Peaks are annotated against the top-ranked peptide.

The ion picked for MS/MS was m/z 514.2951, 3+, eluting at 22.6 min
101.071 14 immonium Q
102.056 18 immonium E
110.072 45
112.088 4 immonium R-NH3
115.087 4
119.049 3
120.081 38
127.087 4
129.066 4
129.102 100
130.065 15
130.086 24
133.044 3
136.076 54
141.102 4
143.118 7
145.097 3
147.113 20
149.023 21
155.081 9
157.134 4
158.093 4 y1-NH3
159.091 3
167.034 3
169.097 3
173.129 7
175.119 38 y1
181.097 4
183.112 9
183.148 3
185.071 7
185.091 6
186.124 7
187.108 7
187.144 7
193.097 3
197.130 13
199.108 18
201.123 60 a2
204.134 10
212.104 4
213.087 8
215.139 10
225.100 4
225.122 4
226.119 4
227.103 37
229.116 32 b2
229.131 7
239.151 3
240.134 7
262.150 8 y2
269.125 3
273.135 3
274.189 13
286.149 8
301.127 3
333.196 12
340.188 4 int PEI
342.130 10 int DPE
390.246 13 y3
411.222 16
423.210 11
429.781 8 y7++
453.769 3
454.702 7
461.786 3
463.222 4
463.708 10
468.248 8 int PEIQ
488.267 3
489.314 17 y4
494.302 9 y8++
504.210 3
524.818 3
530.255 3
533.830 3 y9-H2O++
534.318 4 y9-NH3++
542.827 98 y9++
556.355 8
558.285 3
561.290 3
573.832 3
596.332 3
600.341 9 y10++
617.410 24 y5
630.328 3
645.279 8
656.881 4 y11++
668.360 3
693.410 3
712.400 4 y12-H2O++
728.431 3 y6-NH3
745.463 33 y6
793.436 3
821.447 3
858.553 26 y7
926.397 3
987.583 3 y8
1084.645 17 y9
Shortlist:
* VEIDPEIQKVKSR [high]
Modifications: none | Monoisotopic mass: 1539.8621 Da | Mass error: +0.9 ppm | Bond coverage: 11 of 12 | Species: Homo sapiens | Order not shown by the fragments: V1-E2

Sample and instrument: Material from Homo sapiens was analysed. Sample conditions: material: primary fibroblasts; treatment: untreated control; extract: nuclear protein fraction; method: LC-MS/MS Q Exactive, data-dependent, label-free. The peptide ions were fragmented by HCD.